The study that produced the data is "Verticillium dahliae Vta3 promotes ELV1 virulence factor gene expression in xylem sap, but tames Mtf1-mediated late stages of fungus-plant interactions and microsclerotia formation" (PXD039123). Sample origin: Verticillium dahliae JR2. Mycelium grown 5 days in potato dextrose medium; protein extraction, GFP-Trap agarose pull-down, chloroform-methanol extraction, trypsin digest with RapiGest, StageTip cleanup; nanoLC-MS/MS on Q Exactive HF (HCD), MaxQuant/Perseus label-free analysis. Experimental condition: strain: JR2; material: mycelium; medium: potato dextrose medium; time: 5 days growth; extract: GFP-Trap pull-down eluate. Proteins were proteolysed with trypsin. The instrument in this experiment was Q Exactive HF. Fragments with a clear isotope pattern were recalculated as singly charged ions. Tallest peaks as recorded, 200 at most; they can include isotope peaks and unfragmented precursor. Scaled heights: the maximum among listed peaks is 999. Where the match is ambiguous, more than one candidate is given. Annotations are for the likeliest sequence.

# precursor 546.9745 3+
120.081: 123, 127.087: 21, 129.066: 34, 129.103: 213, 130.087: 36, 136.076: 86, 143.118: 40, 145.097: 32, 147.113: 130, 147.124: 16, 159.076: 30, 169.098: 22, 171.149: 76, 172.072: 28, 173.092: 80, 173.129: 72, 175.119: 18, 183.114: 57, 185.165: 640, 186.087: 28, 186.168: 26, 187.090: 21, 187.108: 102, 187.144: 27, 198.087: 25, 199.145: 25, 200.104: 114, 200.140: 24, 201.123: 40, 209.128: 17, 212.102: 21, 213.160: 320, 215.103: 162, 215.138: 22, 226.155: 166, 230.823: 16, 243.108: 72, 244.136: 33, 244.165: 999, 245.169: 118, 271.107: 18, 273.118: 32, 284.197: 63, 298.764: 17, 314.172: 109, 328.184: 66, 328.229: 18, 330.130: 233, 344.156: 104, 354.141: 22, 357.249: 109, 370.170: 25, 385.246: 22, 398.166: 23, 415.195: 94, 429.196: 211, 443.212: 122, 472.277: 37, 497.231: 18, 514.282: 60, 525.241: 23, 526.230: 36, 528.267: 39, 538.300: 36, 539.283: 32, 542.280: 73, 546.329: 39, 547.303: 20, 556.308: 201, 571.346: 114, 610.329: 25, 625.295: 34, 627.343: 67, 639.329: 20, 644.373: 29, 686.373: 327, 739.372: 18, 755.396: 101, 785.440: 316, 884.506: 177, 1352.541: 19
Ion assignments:
y1 +K 147.113
y2 +P 244.165
y3 +I 357.249
y4 +D 472.277
y5 +V 571.346
y6 +D 686.373
y7 +V 785.440
y8 +V 884.506
b2 +IV 213.160
b3 +A 284.197
b4 +T 385.246
b6 +GN 556.308
b7 +A 627.343
b8 +Q 755.396
y1-H2O 129.103
y1-NH3 130.087
y2-H2O 226.155
b6-H2O 538.300
b6-NH3 539.283
a2 185.165
int AT-CO 145.097
int TG 159.076
int VV-CO 171.149
int GN 172.072
int AT 173.092
int NA 186.087
int VD-CO 187.108
int VV 199.145
int AQ 200.104
int VD 215.103
int GNA 243.108
int TGN 273.118
int VVD 314.172
int VDI 328.184
int DVD 330.130
int ATGN 344.156
int VDVD 429.196
int DVDI 443.212
a2 isotope 186.168
y2 isotope 245.169
Best candidate: IVATGNAQVVDVDIPK, 99%
Modifications: none; Monoisotopic mass: 1637.8988 Da; Error: +1.7 ppm; Matched intensity: 81%; Cleavages seen: 13 of 15; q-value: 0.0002; Species: Verticillium dahliae; Measured neutral mass: 1637.902 Da